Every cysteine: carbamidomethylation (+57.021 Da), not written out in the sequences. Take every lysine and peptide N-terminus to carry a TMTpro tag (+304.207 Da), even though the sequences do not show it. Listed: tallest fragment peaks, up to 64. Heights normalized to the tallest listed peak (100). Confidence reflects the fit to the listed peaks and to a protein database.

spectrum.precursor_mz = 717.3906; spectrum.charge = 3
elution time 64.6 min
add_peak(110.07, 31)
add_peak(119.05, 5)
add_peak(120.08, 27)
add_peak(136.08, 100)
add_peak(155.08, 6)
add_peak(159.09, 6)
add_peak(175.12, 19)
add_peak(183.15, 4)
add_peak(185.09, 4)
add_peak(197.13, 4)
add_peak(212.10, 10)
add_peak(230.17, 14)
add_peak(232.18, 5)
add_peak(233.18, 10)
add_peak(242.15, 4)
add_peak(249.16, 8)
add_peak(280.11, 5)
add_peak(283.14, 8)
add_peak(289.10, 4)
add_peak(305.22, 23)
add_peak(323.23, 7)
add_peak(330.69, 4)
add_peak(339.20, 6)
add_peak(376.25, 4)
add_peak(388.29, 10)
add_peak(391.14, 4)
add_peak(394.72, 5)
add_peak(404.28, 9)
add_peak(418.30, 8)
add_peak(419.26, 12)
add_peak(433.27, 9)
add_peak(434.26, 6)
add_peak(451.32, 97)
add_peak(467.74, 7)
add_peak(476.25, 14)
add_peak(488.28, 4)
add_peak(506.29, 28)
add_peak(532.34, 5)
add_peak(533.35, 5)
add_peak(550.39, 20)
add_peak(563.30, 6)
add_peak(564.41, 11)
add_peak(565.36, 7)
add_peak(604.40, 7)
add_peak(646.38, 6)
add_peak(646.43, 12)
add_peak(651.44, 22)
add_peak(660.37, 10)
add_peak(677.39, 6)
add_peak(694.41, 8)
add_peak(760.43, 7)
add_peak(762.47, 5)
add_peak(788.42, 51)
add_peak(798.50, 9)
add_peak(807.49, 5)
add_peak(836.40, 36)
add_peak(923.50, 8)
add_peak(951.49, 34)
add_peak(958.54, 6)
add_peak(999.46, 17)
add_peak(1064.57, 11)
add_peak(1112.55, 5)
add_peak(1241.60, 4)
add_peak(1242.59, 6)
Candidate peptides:
* NSPGQYIQCFTVK (99%)
Monoisotopic mass: 2149.1487 Da
Error: +0.6 ppm
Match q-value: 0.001
Taxon: Homo sapiens
Observed mass: 2149.150 Da
Fragment ions:
add_peak(110.07, 31) n/a
add_peak(119.05, 5) n/a
add_peak(120.08, 27) imm F
add_peak(136.08, 100) imm Y
add_peak(155.08, 6) int(PG)
add_peak(159.09, 6) n/a
add_peak(175.12, 19) n/a
add_peak(183.15, 4) n/a
add_peak(185.09, 4) int(SP)
add_peak(197.13, 4) n/a
add_peak(212.10, 10) n/a
add_peak(230.17, 14) n/a
add_peak(232.18, 5) n/a
add_peak(233.18, 10) n/a
add_peak(242.15, 4) int(IQ)
add_peak(249.16, 8) n/a
add_peak(280.11, 5) n/a
add_peak(283.14, 8) int(PGQ)
add_peak(289.10, 4) int(QC)
add_peak(305.22, 23) whole tag
add_peak(323.23, 7) n/a
add_peak(330.69, 4) n/a
add_peak(339.20, 6) n/a
add_peak(376.25, 4) n/a
add_peak(388.29, 10) n/a
add_peak(391.14, 4) n/a
add_peak(394.72, 5) n/a
add_peak(404.28, 9) n/a
add_peak(418.30, 8) n/a
add_peak(419.26, 12) b1
add_peak(433.27, 9) n/a
add_peak(434.26, 6) n/a
add_peak(451.32, 97) y1
add_peak(467.74, 7) n/a
add_peak(476.25, 14) n/a
add_peak(488.28, 4) b2-H2O
add_peak(506.29, 28) b2
add_peak(532.34, 5) n/a
add_peak(533.35, 5) n/a
add_peak(550.39, 20) y2
add_peak(563.30, 6) n/a
add_peak(564.41, 11) n/a
add_peak(565.36, 7) n/a
add_peak(604.40, 7) n/a
add_peak(646.38, 6) n/a
add_peak(646.43, 12) n/a
add_peak(651.44, 22) y3
add_peak(660.37, 10) b4
add_peak(677.39, 6) n/a
add_peak(694.41, 8) n/a
add_peak(760.43, 7) a5
add_peak(762.47, 5) n/a
add_peak(788.42, 51) b5
add_peak(798.50, 9) y4
add_peak(807.49, 5) n/a
add_peak(836.40, 36) n/a
add_peak(923.50, 8) a6
add_peak(951.49, 34) b6
add_peak(958.54, 6) y5
add_peak(999.46, 17) n/a
add_peak(1064.57, 11) b7
add_peak(1112.55, 5) n/a
add_peak(1241.60, 4) n/a
add_peak(1242.59, 6) n/a

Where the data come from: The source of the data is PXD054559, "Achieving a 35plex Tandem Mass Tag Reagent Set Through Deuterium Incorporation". Sample: Homo sapiens. Recorded for this sample: material: cells. Protein digestion was performed with trypsin. Fragmentation was carried out by HCD.